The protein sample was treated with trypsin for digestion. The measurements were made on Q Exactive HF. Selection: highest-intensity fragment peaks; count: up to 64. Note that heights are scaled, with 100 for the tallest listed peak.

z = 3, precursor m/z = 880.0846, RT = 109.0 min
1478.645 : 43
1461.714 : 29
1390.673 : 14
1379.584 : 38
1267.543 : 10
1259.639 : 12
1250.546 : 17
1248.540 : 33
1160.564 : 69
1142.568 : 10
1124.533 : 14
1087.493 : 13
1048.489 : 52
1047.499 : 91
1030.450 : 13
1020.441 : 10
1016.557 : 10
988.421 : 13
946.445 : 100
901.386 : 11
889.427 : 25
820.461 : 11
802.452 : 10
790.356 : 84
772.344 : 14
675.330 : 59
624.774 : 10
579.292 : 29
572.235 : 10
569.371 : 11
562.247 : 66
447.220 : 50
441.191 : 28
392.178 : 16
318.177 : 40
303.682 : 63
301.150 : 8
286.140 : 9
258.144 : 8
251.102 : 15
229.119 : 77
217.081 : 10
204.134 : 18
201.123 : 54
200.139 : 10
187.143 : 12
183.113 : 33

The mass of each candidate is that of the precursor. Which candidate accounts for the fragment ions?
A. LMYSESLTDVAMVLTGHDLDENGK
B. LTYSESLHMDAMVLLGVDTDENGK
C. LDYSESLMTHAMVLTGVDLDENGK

Best fit: C
b and y ions matched in the spectrum: 6 for A, 14 for B and 19 for C.

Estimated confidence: 0.99
Peaks accounted for:
* 201.123 = a2
* 204.134 = y2
* 217.081 = internal-SE
* 229.119 = b2
* 251.102 = internal-YS
* 258.144 = internal-TGV
* 301.150 = y3-NH3
* 318.177 = y3
* 392.178 = b3
* 441.191 = internal-MTHA
* 447.220 = y4
* 562.247 = y5
* 624.774 = b11^2
* 675.330 = y6
* 772.344 = y7-H2O
* 790.356 = y7
* 889.427 = y8
* 946.445 = y9
* 1030.450 = y10-NH3
* 1047.499 = y10
* 1087.493 = b20-H2O^2
* 1142.568 = y11-H2O
* 1160.564 = y11
* 1248.540 = b11
* 1259.639 = y12
* 1379.584 = b12
* 1390.673 = y13
* 1461.714 = y14
* 1478.645 = b13